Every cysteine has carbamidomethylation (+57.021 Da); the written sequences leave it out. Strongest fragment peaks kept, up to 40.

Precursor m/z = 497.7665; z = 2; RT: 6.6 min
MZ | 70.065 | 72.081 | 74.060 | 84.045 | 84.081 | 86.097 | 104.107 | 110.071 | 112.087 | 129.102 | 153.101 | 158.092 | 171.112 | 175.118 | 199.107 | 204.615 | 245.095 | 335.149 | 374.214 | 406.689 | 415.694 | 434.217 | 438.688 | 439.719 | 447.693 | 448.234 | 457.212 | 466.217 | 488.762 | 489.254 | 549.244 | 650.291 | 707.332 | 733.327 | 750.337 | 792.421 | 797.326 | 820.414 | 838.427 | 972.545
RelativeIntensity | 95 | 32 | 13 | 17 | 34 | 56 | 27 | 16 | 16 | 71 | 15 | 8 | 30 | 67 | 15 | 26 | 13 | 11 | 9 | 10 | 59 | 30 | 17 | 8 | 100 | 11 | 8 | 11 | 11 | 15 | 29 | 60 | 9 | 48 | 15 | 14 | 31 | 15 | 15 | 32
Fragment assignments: 74.060 imm(T), 86.097 imm(L/I), 112.087 imm(R-NH3), 158.092 y1-NH3+, 175.118 y1+, 448.234 y3+, 488.762 precursor-H2O++, 489.254 precursor-NH3++, 707.332 b6+, 792.421 a7+, 820.414 b7+, 838.427 y7+
Peptide call: RAFATCLR, 30% / VKLEEAQR, carrying a sodium ion in place of a proton (+21.982 Da) at an undetermined site, 30% / none of these, 40%
More than one peptide fits the precursor and some of the fragments.
Observed mass: 993.518 Da

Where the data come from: Organism(s): Mus musculus. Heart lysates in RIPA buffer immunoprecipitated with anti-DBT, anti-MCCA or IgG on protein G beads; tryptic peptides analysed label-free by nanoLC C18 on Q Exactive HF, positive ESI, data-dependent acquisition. The digest was prepared with trypsin. Fragmentation method: HCD.